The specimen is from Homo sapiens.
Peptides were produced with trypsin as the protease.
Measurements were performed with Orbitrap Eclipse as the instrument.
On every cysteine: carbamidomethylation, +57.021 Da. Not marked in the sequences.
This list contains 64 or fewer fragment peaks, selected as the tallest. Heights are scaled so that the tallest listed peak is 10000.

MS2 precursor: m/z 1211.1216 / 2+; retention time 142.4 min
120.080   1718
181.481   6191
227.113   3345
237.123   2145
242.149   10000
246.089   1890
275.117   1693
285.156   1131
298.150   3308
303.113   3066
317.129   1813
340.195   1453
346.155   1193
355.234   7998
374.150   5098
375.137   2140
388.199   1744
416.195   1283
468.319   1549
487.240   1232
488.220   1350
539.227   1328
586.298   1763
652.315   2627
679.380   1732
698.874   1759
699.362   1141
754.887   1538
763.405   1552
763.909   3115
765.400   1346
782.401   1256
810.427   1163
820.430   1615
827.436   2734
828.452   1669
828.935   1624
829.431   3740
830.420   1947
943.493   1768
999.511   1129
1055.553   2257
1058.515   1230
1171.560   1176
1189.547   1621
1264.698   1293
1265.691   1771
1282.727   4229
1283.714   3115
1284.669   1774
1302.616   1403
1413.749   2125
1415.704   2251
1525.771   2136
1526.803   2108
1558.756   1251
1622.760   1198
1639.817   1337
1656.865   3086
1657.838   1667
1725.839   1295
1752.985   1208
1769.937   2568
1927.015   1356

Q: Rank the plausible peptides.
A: IQLINNMLDKVNEMIIGGGMAF
Certainty: 0.99

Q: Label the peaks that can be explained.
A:
120.08: immonium F
237.12: y2
242.15: b2
246.09: NM internal
285.16: IGGG internal
303.11: GGGM internal
317.13: GGMA internal
355.23: b3
468.32: b4
488.22: NEMI internal
539.23: y6
652.32: y7
679.38: b6-NH3
698.87: b12++
754.89: b13-NH3++
763.41: b13++
765.40: y8
810.43: b7-NH3
827.44: b7
828.94: b14++
1055.55: b9
1264.70: b11-H2O
1265.69: b11-NH3
1282.73: b11
1639.82: b14-NH3
1656.87: b14
1725.84: y16
1769.94: b15

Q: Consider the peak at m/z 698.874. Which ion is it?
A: At m/z 698.874 the ion is b12++, which denotes the first 12 residues (IQLINNMLDKVN), charge 2+.